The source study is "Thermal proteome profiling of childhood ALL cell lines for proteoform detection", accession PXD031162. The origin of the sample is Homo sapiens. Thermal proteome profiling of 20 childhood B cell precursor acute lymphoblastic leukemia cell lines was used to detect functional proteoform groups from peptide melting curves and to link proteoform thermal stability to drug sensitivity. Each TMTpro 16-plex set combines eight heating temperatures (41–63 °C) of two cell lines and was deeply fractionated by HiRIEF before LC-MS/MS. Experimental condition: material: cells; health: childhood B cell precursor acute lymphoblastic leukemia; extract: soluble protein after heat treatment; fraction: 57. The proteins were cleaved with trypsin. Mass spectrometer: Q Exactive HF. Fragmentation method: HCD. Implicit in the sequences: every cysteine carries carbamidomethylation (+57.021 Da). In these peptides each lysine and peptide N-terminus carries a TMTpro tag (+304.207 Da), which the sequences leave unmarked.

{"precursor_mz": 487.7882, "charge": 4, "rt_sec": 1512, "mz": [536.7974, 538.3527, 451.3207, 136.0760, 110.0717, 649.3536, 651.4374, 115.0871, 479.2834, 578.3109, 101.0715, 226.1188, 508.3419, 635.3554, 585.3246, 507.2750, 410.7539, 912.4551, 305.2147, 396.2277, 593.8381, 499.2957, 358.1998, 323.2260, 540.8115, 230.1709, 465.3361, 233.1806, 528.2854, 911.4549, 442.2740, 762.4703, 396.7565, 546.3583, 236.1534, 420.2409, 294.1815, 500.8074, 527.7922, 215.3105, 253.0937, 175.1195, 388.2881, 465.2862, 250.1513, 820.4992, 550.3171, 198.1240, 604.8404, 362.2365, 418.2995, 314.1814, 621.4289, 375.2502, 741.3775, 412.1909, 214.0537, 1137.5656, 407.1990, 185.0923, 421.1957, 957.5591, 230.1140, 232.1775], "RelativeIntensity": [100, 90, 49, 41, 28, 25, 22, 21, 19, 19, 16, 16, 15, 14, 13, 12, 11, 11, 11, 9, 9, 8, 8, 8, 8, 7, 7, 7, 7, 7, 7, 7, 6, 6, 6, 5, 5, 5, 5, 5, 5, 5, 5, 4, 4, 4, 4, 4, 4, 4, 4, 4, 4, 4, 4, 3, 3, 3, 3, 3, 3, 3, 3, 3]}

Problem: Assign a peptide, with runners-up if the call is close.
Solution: RVPYHDPQISK
Assignment confidence: almost certain, 99%

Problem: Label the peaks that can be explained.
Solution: 101.0715 immonium Q, 110.0717 immonium H, 136.0760 immonium Y, 198.1240 int PQ-CO, 226.1188 int PQ, 253.0937 int HD, 305.2147 intact tag, 358.1998 b(6)+++, 410.7539 b(4)++, 451.3207 y(1)+, 479.2834 b(5)++, 527.7922 b(6)-H2O++, 528.2854 b(6)-NH3++, 536.7974 b(6)++, 538.3527 y(2)+, 585.3246 b(7)++, 649.3536 b(8)++, 651.4374 y(3)+, 762.4703 y(4)-NH3+, 820.4992 b(4)+, 957.5591 b(5)+